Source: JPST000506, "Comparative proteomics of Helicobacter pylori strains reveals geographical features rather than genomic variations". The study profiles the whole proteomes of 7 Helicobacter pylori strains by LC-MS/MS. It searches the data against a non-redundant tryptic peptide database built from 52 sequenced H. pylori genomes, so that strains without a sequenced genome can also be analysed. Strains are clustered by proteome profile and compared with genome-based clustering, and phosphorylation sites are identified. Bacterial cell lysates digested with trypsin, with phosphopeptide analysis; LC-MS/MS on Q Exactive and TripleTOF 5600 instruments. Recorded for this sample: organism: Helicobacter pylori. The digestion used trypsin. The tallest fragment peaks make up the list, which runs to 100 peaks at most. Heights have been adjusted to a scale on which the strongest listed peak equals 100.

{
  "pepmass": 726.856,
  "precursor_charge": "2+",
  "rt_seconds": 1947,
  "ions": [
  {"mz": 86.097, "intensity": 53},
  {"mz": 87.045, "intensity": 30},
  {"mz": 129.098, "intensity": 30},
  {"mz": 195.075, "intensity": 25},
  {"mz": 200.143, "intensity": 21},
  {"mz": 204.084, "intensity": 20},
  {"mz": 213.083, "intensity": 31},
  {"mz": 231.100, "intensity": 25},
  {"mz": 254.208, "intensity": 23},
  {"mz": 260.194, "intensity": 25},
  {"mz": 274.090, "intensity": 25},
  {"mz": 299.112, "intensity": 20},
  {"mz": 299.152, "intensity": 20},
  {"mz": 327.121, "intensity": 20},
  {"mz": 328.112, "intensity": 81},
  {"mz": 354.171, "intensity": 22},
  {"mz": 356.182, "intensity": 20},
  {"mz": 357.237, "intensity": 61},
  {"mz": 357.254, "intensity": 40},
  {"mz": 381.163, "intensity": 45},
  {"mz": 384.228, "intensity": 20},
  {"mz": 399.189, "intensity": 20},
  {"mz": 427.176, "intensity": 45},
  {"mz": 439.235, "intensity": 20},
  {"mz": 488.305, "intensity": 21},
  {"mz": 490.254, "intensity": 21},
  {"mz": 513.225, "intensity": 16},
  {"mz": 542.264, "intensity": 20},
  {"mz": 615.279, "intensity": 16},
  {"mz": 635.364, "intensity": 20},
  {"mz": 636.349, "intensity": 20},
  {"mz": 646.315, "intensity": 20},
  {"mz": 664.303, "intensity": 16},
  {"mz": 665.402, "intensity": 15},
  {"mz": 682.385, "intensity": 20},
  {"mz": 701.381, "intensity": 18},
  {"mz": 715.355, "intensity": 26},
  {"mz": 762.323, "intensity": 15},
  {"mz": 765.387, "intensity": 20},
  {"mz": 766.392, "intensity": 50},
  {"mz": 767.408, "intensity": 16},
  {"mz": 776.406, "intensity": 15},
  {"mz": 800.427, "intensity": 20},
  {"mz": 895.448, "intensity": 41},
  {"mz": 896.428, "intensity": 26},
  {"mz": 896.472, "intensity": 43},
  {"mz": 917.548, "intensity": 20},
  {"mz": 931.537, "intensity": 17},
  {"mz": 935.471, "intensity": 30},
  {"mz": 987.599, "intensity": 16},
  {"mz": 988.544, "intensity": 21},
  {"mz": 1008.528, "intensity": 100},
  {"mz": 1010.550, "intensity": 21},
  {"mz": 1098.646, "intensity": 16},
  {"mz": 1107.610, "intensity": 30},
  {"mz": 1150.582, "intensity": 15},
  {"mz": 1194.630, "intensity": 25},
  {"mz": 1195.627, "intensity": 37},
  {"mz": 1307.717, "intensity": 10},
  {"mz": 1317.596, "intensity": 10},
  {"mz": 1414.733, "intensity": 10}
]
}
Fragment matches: 260.194 = y2; 357.254 = y3; 635.364 = y5; 766.392 = y6; 895.448 = y7; 1008.528 = y8; 1107.610 = y9; 1194.630 = y10; 328.112 = b3-H2O; 427.176 = b4-H2O; 231.100 = a2; 86.097 = imm L/I
Sequence: EESVLEMFMPIK (0.99)
Modifications: none
Theoretical neutral mass: 1451.7040 Da
Matched intensity: 33%
Protein match: Ferrous iron transporter A (AA973_06610, A0A1A9HA42)
Location: 307-318
Species: Helicobacter pylori
Neutral mass: 1451.697 Da